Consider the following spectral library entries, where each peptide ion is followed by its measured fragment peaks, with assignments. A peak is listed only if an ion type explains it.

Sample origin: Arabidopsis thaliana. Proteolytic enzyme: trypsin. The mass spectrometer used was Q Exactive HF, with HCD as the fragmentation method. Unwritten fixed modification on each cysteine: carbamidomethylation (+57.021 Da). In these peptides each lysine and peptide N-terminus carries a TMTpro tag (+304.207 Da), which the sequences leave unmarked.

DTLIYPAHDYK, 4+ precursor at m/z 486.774
110.072 0.30 H immonium, 136.076 0.41 Y immonium, 226.164 0.04 y1++, 305.214 0.76 whole tag, 306.156 0.04 int PAH,
324.131 0.03 int AHD, 420.241 0.25 b1, 421.183 0.06 int PAHD, 433.738 0.17 y4++, 451.320 1.00 y1,
469.257 0.03 y5++, 493.295 0.06 a2, 503.278 0.06 b2-H2O, 517.783 0.12 y6++, 521.290 0.42 b2,
599.315 0.04 y7++, 606.374 0.12 a3, 614.383 0.18 y2, 616.360 0.04 b3-H2O, 634.373 0.27 b3,
729.410 0.19 y3, 747.458 0.05 b4, 866.473 0.03 y4
Assignment confidence: 99%

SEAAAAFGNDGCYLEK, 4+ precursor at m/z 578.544
102.055 0.09 E immonium, 120.081 0.71 F immonium, 136.076 0.72 Y immonium, 172.071 0.03 int GN, 191.118 0.03 int AF-CO,
205.097 0.04 int FG, 215.139 0.03 int LE-CO, 218.059 0.03 int GC, 219.113 0.03 int AF, 230.077 0.04 int ND,
243.134 0.03 int LE, 281.680 0.06 y2-H2O++, 287.099 0.06 int GND, 305.214 0.19 whole tag, 319.141 0.03 int FGN,
333.086 0.04 int DGC, 344.121 0.04 int GNDG, 392.247 0.08 b1, 434.168 0.06 int FGND, 451.320 1.00 y1,
521.289 0.21 b2, 562.352 0.22 y2-H2O, 564.330 0.04 a3, 580.363 0.65 y2, 592.326 0.52 b3,
635.368 0.05 a4, 645.352 0.03 b4-H2O, 663.363 0.64 b4, 675.438 0.02 y3-H2O, 693.446 0.19 y3,
706.409 0.03 a5, 734.401 0.40 b5, 805.438 0.38 b6, 856.509 0.08 y4, 952.505 0.06 b7
Assignment confidence: 99%

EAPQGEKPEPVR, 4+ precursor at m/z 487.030
101.072 0.10 Q immonium, 102.055 0.16 E immonium, 112.087 0.07 R-NH3 immonium, 157.109 0.03 y1-H2O, 158.092 0.07 y1-NH3,
175.119 0.93 y1, 186.124 0.03 y3++, 299.171 0.06 y5++, 305.214 0.42 whole tag, 354.214 0.08 y3-NH3,
371.241 0.31 y3, 406.262 0.16 a1, 412.182 0.04 int PQGE, 434.257 0.71 b1, 477.299 0.14 a2,
500.281 0.04 y4, 505.294 1.00 b2, 515.323 0.08 y6++, 597.336 0.36 y5, 608.356 0.20 y8++,
619.374 0.07 int GEK, 663.871 0.11 y9-NH3++, 672.383 0.04 y9++, 730.404 0.07 b4
Assignment confidence: 99%

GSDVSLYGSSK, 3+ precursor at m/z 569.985
136.076 1.00 Y immonium, 145.061 0.02 int GS, 147.077 0.01 int SS-CO, 157.061 0.01 int SS-H2O, 175.072 0.01 int SS,
193.097 0.03 int YG-CO, 221.092 0.07 int YG, 260.675 0.02 y2-H2O++, 304.190 0.02 y3-H2O++, 305.214 0.27 whole tag,
308.124 0.01 int YGS, 332.702 0.03 y4-H2O++, 362.236 0.04 b1, 449.268 0.05 b2, 451.320 0.49 y1,
520.342 0.02 y2-H2O, 538.353 0.23 y2, 564.295 0.61 b3, 607.372 0.02 y3-H2O, 625.384 0.16 y3,
635.370 0.04 a4, 663.364 0.24 b4, 664.393 0.05 y4-H2O, 682.406 0.40 y4, 722.400 0.06 a5,
732.385 0.59 b5-H2O, 750.395 0.55 b5, 827.458 0.02 y5-H2O, 835.484 0.08 a6, 845.469 0.19 y5,
863.480 0.17 b6
Assignment confidence: 99%

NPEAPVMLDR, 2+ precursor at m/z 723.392
102.056 0.06 E immonium, 112.087 0.09 R-NH3 immonium, 157.109 0.04 y1-H2O, 158.092 0.15 y1-NH3, 175.119 1.00 y1,
273.119 0.04 y2-NH3, 298.140 0.07 int PEA, 305.214 0.12 whole tag, 328.170 0.04 int PVM, 391.263 0.07 a1,
419.258 0.29 b1, 517.244 0.03 y4-NH3, 556.278 0.04 int PVMLD, 645.350 0.10 b3, 713.369 0.05 y6-NH3,
714.876 0.04 parent-NH3++, 716.389 0.15 b4, 730.391 0.10 y6, 801.427 0.22 y7, 912.520 0.05 b6,
1010.488 0.04 y9-NH3
Assignment confidence: 99%